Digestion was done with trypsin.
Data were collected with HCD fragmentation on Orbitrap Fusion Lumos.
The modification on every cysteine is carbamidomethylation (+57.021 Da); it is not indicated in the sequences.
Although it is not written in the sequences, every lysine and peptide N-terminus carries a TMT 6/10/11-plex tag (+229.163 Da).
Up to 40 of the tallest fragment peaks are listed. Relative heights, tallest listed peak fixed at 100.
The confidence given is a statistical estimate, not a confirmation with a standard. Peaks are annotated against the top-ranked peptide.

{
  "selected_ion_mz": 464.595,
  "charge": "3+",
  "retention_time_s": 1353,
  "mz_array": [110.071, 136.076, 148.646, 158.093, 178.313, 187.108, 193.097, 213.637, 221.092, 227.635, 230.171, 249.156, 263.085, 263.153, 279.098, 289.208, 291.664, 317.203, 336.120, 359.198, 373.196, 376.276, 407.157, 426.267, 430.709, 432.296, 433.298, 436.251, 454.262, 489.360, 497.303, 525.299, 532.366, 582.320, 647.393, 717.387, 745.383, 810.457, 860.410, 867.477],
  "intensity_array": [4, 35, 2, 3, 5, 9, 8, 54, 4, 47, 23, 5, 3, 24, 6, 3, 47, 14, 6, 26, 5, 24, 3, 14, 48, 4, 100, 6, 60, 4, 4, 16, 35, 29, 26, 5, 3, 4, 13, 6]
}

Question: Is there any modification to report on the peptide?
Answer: No, none.

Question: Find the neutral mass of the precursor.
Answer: It is 1390.763 Da, since (m/z − 1.00728) × 3 gives that value.

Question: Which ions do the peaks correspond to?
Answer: imm. H = 110.071, imm. Y = 136.076, int. GY-28 = 193.097, int. GY = 221.092, b(2)^2+ = 227.635, whole tag = 230.171, b(3)^2+ = 263.153, int. YD = 279.098, a(1) = 289.208, b(4)^2+ = 291.664, b(1) = 317.203, int. GYD = 336.120, y(8)^3+ = 359.198, b(5)^2+ = 373.196, y(1) = 376.276, int. AGYD = 407.157, a(2) = 426.267, b(6)^2+ = 430.709, y(2) = 433.298, b(2)-18 = 436.251, b(2) = 454.262, a(3) = 497.303, b(3) = 525.299, y(3) = 532.366, b(4) = 582.320, y(4) = 647.393, a(5) = 717.387, b(5) = 745.383, y(5) = 810.457, b(6) = 860.410, y(6) = 867.477

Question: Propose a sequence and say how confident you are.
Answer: SHAGYDVGK
Estimated confidence: secure